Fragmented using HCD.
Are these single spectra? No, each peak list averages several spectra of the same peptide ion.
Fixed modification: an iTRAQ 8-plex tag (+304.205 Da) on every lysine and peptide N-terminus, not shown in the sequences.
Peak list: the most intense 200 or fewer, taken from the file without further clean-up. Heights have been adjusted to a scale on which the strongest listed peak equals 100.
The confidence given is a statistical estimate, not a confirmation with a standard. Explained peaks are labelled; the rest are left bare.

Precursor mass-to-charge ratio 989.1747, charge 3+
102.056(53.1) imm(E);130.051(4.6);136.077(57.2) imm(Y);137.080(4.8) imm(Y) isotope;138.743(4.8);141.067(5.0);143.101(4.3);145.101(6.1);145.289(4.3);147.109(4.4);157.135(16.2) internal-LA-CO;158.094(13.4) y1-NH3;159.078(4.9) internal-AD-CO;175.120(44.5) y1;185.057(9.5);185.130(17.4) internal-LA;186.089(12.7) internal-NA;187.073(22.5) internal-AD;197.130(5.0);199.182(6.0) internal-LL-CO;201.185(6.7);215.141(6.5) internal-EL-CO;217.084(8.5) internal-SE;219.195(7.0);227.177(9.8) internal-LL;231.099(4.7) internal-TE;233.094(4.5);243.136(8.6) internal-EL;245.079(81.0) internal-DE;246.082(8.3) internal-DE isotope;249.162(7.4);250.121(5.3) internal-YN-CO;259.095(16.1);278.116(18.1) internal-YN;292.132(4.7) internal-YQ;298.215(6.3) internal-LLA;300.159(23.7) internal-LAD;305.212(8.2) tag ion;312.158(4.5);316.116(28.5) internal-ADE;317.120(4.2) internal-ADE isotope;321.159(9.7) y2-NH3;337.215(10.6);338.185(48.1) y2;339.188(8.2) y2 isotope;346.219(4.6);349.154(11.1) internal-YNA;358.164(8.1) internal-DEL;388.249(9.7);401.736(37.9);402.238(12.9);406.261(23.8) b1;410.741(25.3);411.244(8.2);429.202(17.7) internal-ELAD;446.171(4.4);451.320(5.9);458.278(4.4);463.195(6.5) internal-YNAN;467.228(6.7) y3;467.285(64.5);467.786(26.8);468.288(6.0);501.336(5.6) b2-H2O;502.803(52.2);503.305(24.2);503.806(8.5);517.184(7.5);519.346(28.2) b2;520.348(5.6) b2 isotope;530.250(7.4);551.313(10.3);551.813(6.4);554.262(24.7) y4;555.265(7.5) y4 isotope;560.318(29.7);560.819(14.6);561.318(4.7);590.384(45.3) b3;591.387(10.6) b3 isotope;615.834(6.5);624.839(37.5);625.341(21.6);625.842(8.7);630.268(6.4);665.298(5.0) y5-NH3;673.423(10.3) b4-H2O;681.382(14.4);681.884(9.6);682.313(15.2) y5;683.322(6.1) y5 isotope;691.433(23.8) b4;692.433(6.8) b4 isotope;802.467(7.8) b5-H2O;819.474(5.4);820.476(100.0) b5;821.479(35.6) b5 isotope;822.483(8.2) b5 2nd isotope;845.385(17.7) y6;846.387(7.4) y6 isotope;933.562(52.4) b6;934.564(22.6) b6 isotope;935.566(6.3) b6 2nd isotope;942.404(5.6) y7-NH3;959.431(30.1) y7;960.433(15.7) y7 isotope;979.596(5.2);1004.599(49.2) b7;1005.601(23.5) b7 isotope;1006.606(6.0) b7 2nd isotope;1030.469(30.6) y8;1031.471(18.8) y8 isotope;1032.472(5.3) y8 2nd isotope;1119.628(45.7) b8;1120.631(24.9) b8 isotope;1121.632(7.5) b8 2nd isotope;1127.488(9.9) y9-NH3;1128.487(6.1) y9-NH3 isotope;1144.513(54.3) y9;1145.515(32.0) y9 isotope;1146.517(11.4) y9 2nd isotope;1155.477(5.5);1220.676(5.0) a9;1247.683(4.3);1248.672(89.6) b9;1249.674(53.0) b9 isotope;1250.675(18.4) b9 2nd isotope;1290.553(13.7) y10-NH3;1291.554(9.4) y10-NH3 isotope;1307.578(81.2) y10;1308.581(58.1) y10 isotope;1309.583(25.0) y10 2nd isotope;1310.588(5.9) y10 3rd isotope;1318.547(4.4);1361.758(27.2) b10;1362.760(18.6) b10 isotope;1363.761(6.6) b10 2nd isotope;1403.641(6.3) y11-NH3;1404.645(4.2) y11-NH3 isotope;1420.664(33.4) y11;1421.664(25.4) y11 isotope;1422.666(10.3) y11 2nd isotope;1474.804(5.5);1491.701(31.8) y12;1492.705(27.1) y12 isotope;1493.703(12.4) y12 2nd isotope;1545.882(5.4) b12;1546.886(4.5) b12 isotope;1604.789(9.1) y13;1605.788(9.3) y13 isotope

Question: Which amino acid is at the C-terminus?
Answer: It is arginine (R).

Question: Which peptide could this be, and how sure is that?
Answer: TLATELADELLAIYNANYQSEYR
ID confidence: 99%
Next best: none close

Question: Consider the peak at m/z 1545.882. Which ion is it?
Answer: At m/z 1545.882: b12, corresponding to the first 12 residues (TLATELADELLA), charge 1+.